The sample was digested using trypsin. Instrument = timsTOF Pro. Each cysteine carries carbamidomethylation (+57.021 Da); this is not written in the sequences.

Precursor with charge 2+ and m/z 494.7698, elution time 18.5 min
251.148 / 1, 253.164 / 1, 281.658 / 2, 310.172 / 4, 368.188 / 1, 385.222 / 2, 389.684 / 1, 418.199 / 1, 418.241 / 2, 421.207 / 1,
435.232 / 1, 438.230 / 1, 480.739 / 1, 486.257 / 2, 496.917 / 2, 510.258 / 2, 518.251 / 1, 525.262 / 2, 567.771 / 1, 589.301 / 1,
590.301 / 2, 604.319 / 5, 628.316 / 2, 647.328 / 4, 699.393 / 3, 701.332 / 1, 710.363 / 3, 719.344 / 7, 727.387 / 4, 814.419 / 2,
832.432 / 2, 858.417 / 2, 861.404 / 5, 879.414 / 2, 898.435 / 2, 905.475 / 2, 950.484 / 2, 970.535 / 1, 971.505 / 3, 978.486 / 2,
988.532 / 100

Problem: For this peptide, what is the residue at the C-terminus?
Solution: The residue is arginine (R).

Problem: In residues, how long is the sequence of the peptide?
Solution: The peptide is 8 residues long.

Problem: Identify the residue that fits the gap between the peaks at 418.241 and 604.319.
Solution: The spacing comes out at 186.078. That corresponds to tryptophan (W), residue mass 186.079.

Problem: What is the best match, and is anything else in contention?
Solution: LRDWGVSR
How sure: near certain, 99%
Other contenders: none

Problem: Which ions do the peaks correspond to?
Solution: b2-NH3 (253.16) | b3-NH3 (368.19) | b3 (385.22) | y4 (418.24) | y7 2+ (438.23) | prec-NH3 2+ (486.26) | y5 (604.32) | b5 (628.32) | a6 (699.39) | y6-H2O (701.33) | b6-NH3 (710.36) | y6 (719.34) | b6 (727.39) | b7 (814.42) | y7-NH3 (858.42) | prec (988.53)

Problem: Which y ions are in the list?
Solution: y4, y5, y6 and y7.

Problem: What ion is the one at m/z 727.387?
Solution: You are looking at b6 at m/z 727.387, which corresponds to the first 6 residues (LRDWGV), charge 1+.